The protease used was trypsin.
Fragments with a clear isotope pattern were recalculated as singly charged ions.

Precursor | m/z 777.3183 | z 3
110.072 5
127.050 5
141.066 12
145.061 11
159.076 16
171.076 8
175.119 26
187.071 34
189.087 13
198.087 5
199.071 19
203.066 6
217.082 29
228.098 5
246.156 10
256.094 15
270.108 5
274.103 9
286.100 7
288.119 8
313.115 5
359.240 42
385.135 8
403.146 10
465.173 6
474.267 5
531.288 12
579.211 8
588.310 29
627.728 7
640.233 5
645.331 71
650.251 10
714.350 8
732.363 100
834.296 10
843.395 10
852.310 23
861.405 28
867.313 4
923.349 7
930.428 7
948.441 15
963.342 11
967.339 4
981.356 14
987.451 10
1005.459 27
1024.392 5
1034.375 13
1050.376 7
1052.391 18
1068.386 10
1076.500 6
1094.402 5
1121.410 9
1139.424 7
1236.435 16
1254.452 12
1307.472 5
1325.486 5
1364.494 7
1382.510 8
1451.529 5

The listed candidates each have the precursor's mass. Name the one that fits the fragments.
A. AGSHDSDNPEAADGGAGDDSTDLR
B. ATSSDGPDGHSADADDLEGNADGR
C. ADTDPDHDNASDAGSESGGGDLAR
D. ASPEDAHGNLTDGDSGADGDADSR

(C)
Ion types: b and y; matched: 1 for A, 1 for B, 23 for C and 2 for D.

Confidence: near certain
Fragment ions: y(8)+ 732.36 | y(7)+ 645.33 | y(3)+ 359.24 | b(2)+ 187.07 | y(6)+ 588.31 | DT internal 217.08 | y(9)+ 861.41 | y(11)+ 1005.46 | y(1)+ 175.12 | DT-H2O internal 199.07 | b(10)+ 1052.39 | a(2)+ 159.08 | b(12)-H2O+ 1236.44 | ASD-H2O internal 256.09 | y(10)+ 948.44 | b(9)+ 981.36 | b(10)-H2O+ 1034.38 | DT-CO internal 189.09 | b(12)+ 1254.45 | y(5)+ 531.29 | b(9)-H2O+ 963.34 | GS internal 145.06 | PDHDNA internal 650.25 | y(9)-H2O+ 843.40 | y(11)-H2O+ 987.45 | y(2)+ 246.16 | b(4)+ 403.15 | b(11)-H2O+ 1121.41 | ASD internal 274.10 | b(14)+ 1382.51 | y(8)-H2O+ 714.35 | PDHDN internal 579.21 | b(4)-H2O+ 385.14 | b(3)+ 288.12 | b(11)+ 1139.42 | b(12)++ 627.73 | y(10)-H2O+ 930.43 | b(14)-H2O+ 1364.49 | DPDH internal 465.17 | y(12)+ 1076.50 | SD internal 203.07 | a(10)+ 1024.39 | b(3)-H2O+ 270.11 | b(13)+ 1325.49 | y(4)+ 474.27 | GS-H2O internal 127.05 | immonium H 110.07 | b(15)-H2O+ 1451.53 | b(13)-H2O+ 1307.47 | b(8)+ 867.31